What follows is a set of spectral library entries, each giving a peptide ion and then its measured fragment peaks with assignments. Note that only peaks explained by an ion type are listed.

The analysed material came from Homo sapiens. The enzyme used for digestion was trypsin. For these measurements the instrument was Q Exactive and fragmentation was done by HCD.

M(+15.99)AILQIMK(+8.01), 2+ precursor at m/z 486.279
104.053(74) "imm. M"
137.117(86) "y(1)-H2O+"
155.082(58) "b(2)-CH4SO+"
155.128(83) "y(1)+"
191.085(99) "a(2)+"
219.080(73) "b(2)+"
286.167(69) "y(2)+"
332.165(71) "b(3)+"
399.254(45) "y(3)+"
454.280(61) "precursor-CH4SO++"
509.305(53) "y(4)-H2O+"
640.393(100) "y(5)+"
Posterior probability: 99%

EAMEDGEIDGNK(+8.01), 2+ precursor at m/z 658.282
102.055(21) "a(1)+"
104.054(100) "imm. M"
137.117(33) "y(1)-H2O+"
155.127(14) "y(1)+"
173.092(61) "a(2)+"
183.076(35) "b(2)-H2O+"
201.087(65) "b(2)+"
233.095(23) "internal-ME-CO"
261.091(42) "internal-ME"
269.170(13) "y(2)+"
314.118(34) "b(3)-H2O+"
326.192(46) "y(3)+"
376.120(24) "internal-MED"
441.219(47) "y(4)+"
554.297(40) "y(5)+"
740.365(54) "y(7)+"
855.397(88) "y(8)+"
984.437(67) "y(9)+"
Posterior probability: 99%

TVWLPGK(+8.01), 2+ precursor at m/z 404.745
137.117(7) "y(1)-H2O+"
155.082(2) "internal-PG"
155.128(11) "y(1)+"
159.092(10) "imm. W"
173.129(100) "a(2)+"
194.139(3) "y(2)-H2O+"
201.124(14) "b(2)+"
211.145(2) "internal-LP"
212.149(12) "y(2)+"
272.177(7) "internal-WL-CO"
291.191(4) "y(3)-H2O+"
296.174(2) "y(5)-NH3++"
300.172(2) "internal-WL"
309.202(92) "y(3)+"
422.286(9) "y(4)+"
608.366(10) "y(5)+"
Posterior probability: 99%

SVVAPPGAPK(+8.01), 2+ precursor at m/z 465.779
137.117(6) "y(1)-H2O+"
143.118(15) "internal-VA-CO"
159.113(100) "a(2)+"
169.098(4) "b(2)-H2O+"
171.113(12) "internal-VA"
187.108(62) "b(2)+"
234.171(2) "y(2)-H2O+"
252.135(2) "internal-PPG"
252.181(18) "y(2)+"
270.182(3) "internal-VVA"
286.177(25) "b(3)+"
287.676(32) "y(6)++"
323.171(17) "internal-APPG"
357.215(2) "b(4)+"
477.294(16) "y(5)+"
574.346(85) "y(6)+"
645.383(33) "y(7)+"
744.452(27) "y(8)+"
Posterior probability: 99%